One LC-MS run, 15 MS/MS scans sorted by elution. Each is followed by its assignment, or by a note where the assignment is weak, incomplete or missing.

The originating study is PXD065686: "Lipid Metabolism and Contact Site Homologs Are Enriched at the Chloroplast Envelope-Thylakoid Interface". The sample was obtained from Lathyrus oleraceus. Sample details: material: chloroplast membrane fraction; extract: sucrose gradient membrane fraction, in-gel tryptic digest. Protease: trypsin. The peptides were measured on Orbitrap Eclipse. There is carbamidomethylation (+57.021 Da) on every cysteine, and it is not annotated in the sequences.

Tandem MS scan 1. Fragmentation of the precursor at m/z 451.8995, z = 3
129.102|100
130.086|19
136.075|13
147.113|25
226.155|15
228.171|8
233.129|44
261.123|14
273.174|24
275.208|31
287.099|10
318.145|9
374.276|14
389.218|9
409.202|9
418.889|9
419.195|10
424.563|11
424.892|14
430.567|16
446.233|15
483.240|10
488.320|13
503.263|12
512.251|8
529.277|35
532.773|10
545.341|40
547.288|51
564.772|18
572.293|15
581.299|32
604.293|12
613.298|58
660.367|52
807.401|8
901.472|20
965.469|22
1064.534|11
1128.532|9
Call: KPYGTM[+15.9949]DGNVKK [0.99]
Elemental formula: C58H96N16O19S
Calculated monoisotopic mass: 1352.6758 Da
Intensity explained: 90%
Species: Pisum sativum
Residues the ladder does not order: G4-T5
Assignments: y1-18 129.102, y1-17 130.086, imm. Y 136.075, y1 147.113, b2 226.155, int(VK) 228.171, int(PY-28) 233.129, int(PY) 261.123, y5^2+ 273.174, y2 275.208, int(DGN) 287.099, int(PYG) 318.145, y3 374.276, b3 389.218, y11^3+ 409.202, int(PYGT) 419.195, parent-64^3+ 430.567, y9^2+ 483.240, y4 488.320, b5-18 529.277, y10-64^2+ 532.773, y5 545.341, b5 547.288, y10^2+ 564.772, y11-64^2+ 581.299, b11^2+ 604.293, y11^2+ 613.298, y6 660.367, y7 807.401, y9-64 901.472, y9 965.469, y10-64 1064.534, y10 1128.532

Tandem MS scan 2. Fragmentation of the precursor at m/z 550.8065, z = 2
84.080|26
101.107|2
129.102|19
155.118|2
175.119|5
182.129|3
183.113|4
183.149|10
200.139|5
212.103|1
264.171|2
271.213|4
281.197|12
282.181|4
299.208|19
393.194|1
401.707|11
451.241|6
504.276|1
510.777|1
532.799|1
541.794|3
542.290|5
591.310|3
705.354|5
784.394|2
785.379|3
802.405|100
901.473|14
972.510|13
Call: KAVPNSSLER [0.99]
Elemental formula: C46H81N15O16
Calculated monoisotopic mass: 1099.5986 Da
Intensity explained: 87%
Species: Pisum sativum
Residues the ladder does not order: S7-E9
Assignments: imm. K-17 84.080, a1 101.107, y1 175.119, b2-18 182.129, b2-17 183.113, b2 200.139, int(PN) 212.103, a3 271.213, b3-18 281.197, b3-17 282.181, b3 299.208, y7-17^2+ 393.194, y7^2+ 401.707, y8^2+ 451.241, y4 504.276, parent-17^2+ 542.290, y5 591.310, y6 705.354, y7-18 784.394, y7-17 785.379, y7 802.405, y8 901.473, y9 972.510

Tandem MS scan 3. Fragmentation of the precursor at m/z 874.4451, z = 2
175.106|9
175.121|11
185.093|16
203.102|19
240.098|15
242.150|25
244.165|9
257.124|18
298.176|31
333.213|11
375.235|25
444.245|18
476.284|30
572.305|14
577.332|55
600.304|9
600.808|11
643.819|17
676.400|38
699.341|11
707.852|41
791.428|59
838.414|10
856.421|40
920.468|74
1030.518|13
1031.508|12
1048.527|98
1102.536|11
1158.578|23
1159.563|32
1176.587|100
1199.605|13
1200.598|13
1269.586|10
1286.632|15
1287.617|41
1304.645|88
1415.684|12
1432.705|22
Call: TTLQQQQEDVTTSLR [0.99]
Elemental formula: C71H122N22O29
Calculated monoisotopic mass: 1746.8748 Da
Intensity explained: 85%
Species: Pisum sativum
Residues the ladder does not order: S13-L14
Assignments: a2 175.106, y1 175.121, b2-18 185.093, b2 203.102, int(LQ) 242.150, int(QQ) 257.124, b3-18 298.176, y3 375.235, b4 444.245, y4 476.284, b5 572.305, y5 577.332, y11-18^2+ 643.819, y6 676.400, y12-18^2+ 707.852, y7 791.428, y8 920.468, y9-18 1030.518, y9-17 1031.508, y9 1048.527, y10-18 1158.578, y10-17 1159.563, y10 1176.587, y11-18 1286.632, y11-17 1287.617, y11 1304.645, y12-17 1415.684, y12 1432.705

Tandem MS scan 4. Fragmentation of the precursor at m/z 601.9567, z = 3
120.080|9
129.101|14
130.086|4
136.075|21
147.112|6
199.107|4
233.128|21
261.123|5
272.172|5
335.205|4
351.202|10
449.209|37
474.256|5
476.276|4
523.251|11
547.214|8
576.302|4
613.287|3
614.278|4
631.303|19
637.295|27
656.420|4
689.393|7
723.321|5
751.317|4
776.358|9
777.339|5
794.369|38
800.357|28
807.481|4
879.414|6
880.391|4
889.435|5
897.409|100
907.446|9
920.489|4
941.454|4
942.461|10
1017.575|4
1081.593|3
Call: AKTNTDYLPYNGDGFK [0.99]
Elemental formula: C81H118N20O27
Calculated monoisotopic mass: 1802.8475 Da
Intensity explained: 83%
Residues the ladder does not order: A1-D6, G12-D13, G14-F15
Assignments: imm. F 120.080, y1-18 129.101, y1-17 130.086, imm. Y 136.075, y1 147.112, int(PY-28) 233.128, int(PY) 261.123, y3 351.202, y8^2+ 449.209, y5 523.251, int(PYNGD) 547.214, b6-18 613.287, b6-17 614.278, b6 631.303, y6 637.295, b7-18 776.358, b7-17 777.339, b7 794.369, y7 800.357, y8-17 880.391, b8-18 889.435, y8 897.409, b8 907.446

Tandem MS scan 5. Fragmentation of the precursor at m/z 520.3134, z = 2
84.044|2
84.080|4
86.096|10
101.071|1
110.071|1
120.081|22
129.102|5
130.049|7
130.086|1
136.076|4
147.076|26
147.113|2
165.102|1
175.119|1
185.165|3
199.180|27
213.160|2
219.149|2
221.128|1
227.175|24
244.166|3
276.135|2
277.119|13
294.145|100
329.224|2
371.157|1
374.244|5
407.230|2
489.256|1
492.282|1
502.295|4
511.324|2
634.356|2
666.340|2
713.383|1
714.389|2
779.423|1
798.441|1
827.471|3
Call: unassigned

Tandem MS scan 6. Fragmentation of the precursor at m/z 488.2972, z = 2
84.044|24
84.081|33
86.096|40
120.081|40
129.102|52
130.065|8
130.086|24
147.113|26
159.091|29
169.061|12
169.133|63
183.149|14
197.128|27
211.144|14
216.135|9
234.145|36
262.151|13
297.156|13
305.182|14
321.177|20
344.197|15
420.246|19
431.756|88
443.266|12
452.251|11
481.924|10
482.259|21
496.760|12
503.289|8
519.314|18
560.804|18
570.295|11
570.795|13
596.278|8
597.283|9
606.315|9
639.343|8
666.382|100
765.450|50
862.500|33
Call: IPVFVVSSK [0.99]
Elemental formula: C47H78N10O12
Calculated monoisotopic mass: 974.5801 Da
Intensity explained: 74%
Species: Pisum sativum
Residues the ladder does not order: none
Assignments: imm. K-17 84.081, imm. L/I 86.096, imm. F 120.081, y1-18 129.102, y1-17 130.086, y1 147.113, int(PV-28) 169.133, a2 183.149, int(PV) 197.128, b2 211.144, y2-18 216.135, y2 234.145, y3 321.177, int(PVF) 344.197, y4 420.246, y8^2+ 431.756, int(PVFV) 443.266, y5 519.314, y6 666.382, y7 765.450, y8 862.500

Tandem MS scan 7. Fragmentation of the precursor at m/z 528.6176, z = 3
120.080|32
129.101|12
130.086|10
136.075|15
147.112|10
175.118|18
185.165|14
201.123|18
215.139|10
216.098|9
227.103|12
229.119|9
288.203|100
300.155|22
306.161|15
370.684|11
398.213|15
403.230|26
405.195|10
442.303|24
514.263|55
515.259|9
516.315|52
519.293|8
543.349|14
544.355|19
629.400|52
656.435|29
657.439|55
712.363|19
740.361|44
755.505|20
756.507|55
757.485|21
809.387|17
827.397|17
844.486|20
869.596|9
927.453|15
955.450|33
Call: LRDEPESQLLDIR [0.99]
Elemental formula: C67H114N20O24
Calculated monoisotopic mass: 1582.8315 Da
Intensity explained: 58%
Species: Pisum sativum
Residues the ladder does not order: L1-E4
Assignments: y1 175.118, int(LD-28) 201.123, int(SQ) 216.098, int(EP) 227.103, int(LD) 229.119, y2 288.203, b5^2+ 306.161, b6^2+ 370.684, y3 403.230, b7-18^2+ 405.195, b4 514.263, y4 516.315, y5 629.400, a6 712.363, b6 740.361, b7-18 809.387, b7 827.397, y7 844.486, a8 927.453, b8 955.450
Apparently also in the isolation window: ADIVITPVVK, charge 2, m/z 527.83; its peaks: y1 147.112, b3 300.155, y4 442.303, y5 543.349, y6 656.435, y7 755.505

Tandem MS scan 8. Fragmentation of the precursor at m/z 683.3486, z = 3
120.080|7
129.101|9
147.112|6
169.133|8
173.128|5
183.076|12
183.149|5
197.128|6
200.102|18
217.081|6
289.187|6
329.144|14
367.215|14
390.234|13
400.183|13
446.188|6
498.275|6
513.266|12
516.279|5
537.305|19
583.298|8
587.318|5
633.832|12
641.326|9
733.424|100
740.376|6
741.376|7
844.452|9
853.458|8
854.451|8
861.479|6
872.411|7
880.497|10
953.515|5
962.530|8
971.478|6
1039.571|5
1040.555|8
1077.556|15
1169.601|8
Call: AQEALQSSGVDTQPVFTAAK [0.99]
Elemental formula: C88H142N24O32
Calculated monoisotopic mass: 2047.0222 Da
Intensity explained: 76%
Residues the ladder does not order: A1-Q2, S7-G9, P14-V15
Assignments: imm. F 120.080, y1-18 129.101, y1 147.112, int(PV-28) 169.133, b2-17 183.076, int(PV) 197.128, b2 200.102, int(DT) 217.081, y3 289.187, b3 329.144, y7^2+ 367.215, y4 390.234, b4 400.183, b5 513.266, int(PVFTA) 516.279, y5 537.305, int(PVFTAA) 587.318, b6 641.326, y7 733.424, y8-17 844.452, y8 861.479, b9 872.411, y9 962.530, b10 971.478, y10 1077.556

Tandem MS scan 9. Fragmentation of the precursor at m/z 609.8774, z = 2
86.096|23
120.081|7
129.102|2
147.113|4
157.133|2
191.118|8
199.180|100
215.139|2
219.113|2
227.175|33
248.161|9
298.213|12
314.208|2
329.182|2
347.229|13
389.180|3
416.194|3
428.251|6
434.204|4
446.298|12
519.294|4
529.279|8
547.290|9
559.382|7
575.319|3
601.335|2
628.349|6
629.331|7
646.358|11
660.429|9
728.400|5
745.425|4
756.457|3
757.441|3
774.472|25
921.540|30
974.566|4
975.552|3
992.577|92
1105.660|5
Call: LIAFNTLVVTK [0.99]
Elemental formula: C58H99N13O15
Calculated monoisotopic mass: 1217.7384 Da
Intensity explained: 86%
Residues the ladder does not order: none
Assignments: imm. L/I 86.096, imm. F 120.081, y1-18 129.102, y1 147.113, int(AF-28) 191.118, a2 199.180, int(TL) 215.139, int(AF) 219.113, b2 227.175, y2 248.161, b3 298.213, int(TLV) 314.208, int(NTL) 329.182, y3 347.229, int(NTLV) 428.251, int(AFNT) 434.204, y4 446.298, y5 559.382, y6 660.429, y7-18 756.457, y7-17 757.441, y7 774.472, y8 921.540, y9-18 974.566, y9-17 975.552, y9 992.577, y10 1105.660

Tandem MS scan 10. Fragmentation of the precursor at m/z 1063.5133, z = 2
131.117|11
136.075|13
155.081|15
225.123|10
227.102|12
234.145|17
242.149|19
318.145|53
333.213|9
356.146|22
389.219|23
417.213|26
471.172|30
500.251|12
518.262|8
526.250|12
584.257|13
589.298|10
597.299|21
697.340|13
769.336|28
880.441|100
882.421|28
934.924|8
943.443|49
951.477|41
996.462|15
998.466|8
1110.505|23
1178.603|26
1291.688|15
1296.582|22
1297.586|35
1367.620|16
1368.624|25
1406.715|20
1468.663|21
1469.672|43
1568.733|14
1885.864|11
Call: IQPGYVTAWNNLGDAYESK [0.99]
Elemental formula: C96H140N24O31
Calculated monoisotopic mass: 2125.0116 Da
Intensity explained: 43%
Species: Pisum sativum
Residues the ladder does not order: I1-Q2, P3-V6, G13-A15, Y16-E17, S18-K19
Assignments: imm. Y 136.075, b2-17 225.123, y2 234.145, b2 242.149, int(PGY) 318.145, int(PGYV) 417.213, int(PGYVT) 518.262, y4 526.250, int(PGYVTA) 589.298, y7 769.336, y8 882.421, y9 996.462, y10 1110.505, y11 1296.582, y11 isotope 1297.586, y12 1367.620, y12 isotope 1368.624, y13 1468.663

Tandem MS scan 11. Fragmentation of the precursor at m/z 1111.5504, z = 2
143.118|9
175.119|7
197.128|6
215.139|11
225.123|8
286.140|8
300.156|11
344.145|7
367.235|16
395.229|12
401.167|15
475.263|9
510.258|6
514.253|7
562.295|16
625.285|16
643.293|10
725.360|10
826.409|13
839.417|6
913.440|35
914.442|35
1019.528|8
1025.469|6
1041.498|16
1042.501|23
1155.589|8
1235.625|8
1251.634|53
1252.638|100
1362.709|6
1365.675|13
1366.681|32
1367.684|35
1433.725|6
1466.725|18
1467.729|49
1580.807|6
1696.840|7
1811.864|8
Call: EIGIDDITNPLQSTYSSNVR [0.99]
Elemental formula: C94H152N26O36
Calculated monoisotopic mass: 2221.0863 Da
Intensity explained: 50%
Residues the ladder does not order: E1-G3, I4-D6, P10-L11, S17-V19
Assignments: y1 175.119, a2 215.139, b2-18 225.123, int(GID) 286.140, b3 300.156, int(IDD) 344.145, b4-18 395.229, int(GIDD) 401.167, y4 475.263, b5-18 510.258, y5 562.295, b6-18 625.285, b6 643.293, y6 725.360, y7 826.409, b8-18 839.417, y8 913.440, y8 isotope 914.442, y9 1041.498, y11 1251.634, y12 1365.675, y13 1466.725

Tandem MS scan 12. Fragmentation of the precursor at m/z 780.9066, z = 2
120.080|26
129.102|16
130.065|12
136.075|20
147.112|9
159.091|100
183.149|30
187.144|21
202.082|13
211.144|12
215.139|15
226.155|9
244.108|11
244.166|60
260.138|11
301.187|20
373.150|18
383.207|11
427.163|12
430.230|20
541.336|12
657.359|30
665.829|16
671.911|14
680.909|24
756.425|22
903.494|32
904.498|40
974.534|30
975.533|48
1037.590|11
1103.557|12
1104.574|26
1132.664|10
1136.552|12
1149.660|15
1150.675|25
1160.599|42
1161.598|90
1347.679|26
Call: LTWGEAFVNLGEPK [0.99]
Elemental formula: C73H109N17O21
Calculated monoisotopic mass: 1559.7984 Da
Intensity explained: 48%
Species: Pisum sativum
Residues the ladder does not order: L1-T2, G4-E5, N9-L10, G11-E12
Assignments: imm. F 120.080, y1-18 129.102, y1 147.112, imm. W 159.091, a2 187.144, b2 215.139, y2-18 226.155, int(WG) 244.108, y2 244.166, int(WGE) 373.150, b3-18 383.207, y4 430.230, y6 657.359, y7 756.425, y8 903.494, y9 974.534, y11 1160.599

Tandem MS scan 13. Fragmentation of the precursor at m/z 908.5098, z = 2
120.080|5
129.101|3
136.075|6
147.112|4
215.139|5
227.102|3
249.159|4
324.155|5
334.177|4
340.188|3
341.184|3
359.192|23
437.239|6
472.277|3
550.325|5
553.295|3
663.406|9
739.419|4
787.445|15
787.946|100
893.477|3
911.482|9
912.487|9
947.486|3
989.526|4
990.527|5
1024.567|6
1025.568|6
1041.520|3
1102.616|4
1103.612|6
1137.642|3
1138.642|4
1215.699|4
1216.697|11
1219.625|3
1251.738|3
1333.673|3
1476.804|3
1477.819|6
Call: EIPPELILPDNILPDK [0.98]
Elemental formula: C84H138N18O26
Calculated monoisotopic mass: 1815.0030 Da
Intensity explained: 41%
Species: Pisum sativum
Residues the ladder does not order: E1-I2, E5-L6, P9-I12, P14-D15
Assignments: y1-18 129.101, y1 147.112, a2 215.139, int(PPE) 324.155, b3 340.188, y3-18 341.184, y3 359.192, b4 437.239, y4 472.277, int(PPELI) 550.325, int(PDNIL) 553.295, int(PPELIL) 663.406, y14^2+ 787.445, y8-18 893.477, y8 911.482, y8 isotope 912.487, y9 1024.567, y9 isotope 1025.568, y10 1137.642, y10 isotope 1138.642

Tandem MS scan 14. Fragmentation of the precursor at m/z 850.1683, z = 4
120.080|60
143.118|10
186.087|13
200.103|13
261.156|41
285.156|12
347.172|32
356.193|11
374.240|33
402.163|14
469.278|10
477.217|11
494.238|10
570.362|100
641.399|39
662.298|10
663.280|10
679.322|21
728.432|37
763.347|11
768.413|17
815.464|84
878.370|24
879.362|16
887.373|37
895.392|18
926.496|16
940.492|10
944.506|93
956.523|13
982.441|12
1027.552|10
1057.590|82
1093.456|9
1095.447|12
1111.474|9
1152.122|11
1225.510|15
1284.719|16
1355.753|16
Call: QAFFGQTDSEGGFDTNAVAVANILESSAPVIGGK [0.99]
Elemental formula: C149H229N39O52
Calculated monoisotopic mass: 3396.6474 Da
Intensity explained: 84%
Residues the ladder does not order: Q1-A2, G5-Q6, T7-D8, S9-E10, F13-V20, N22-I23, P29-V30, G32-K34
Assignments: imm. F 120.080, int(GQ) 186.087, b2 200.103, y3 261.156, int(NAV) 285.156, b3 347.172, int(NAVA) 356.193, y4 374.240, int(GQTD) 402.163, b4-17 477.217, b4 494.238, y6 570.362, y7 641.399, b6-17 662.298, b6 679.322, y8 728.432, b7-17 763.347, y9 815.464, b8-17 878.370, b8 895.392, y10-18 926.496, y10 944.506, y11 1057.590, b10-18 1093.456, b10 1111.474, b12 1225.510, y13 1284.719, y14 1355.753

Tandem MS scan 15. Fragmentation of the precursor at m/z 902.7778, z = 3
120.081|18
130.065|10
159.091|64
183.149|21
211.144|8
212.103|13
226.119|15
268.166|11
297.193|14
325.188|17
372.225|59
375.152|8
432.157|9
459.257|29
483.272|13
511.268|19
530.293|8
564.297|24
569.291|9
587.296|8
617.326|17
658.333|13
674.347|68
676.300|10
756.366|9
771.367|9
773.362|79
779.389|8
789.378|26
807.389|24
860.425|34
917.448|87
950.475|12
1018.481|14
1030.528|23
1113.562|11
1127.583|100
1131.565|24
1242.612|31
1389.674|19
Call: LTGTDVGYPGGLWFDPLGWGSASPQK [0.99]
Elemental formula: C126H180N30O37
Calculated monoisotopic mass: 2705.3126 Da
Intensity explained: 84%
Species: Pisum sativum
Residues the ladder does not order: L1-Y8, P9-G11, P24-K26
Assignments: imm. F 120.081, imm. W 159.091, int(PL-28) 183.149, int(PL) 211.144, int(PGG) 212.103, int(PQ) 226.119, int(PLG) 268.166, int(PGGL) 325.188, y3 372.225, int(TGTD) 375.152, y4 459.257, int(PGGLW) 511.268, y5 530.293, y11^2+ 564.297, b6-18 569.291, y6 617.326, int(PGGLWF) 658.333, y7 674.347, a8 779.389, b8-18 789.378, b8 807.389, y8 860.425, y9 917.448, y18^2+ 950.475, b11 1018.481, y10 1030.528, b12-18 1113.562, y11 1127.583, b12 1131.565, y12 1242.612, y13 1389.674